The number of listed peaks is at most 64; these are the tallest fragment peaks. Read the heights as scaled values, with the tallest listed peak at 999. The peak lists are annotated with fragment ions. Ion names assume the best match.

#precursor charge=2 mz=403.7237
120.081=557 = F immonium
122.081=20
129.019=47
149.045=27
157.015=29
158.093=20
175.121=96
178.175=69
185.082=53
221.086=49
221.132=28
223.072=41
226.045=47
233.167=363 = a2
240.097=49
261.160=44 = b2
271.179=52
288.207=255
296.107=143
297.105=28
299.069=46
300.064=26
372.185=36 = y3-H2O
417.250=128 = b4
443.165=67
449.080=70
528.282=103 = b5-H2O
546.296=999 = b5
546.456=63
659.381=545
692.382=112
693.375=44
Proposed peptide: IFGVENK (moderate, 65%); or something else (very weak, 35%)

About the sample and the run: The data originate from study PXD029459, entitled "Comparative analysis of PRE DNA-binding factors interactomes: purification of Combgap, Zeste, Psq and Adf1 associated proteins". Derived from Drosophila melanogaster. Proteins were subjected to digestion with trypsin. MS instrument: Orbitrap Fusion Lumos.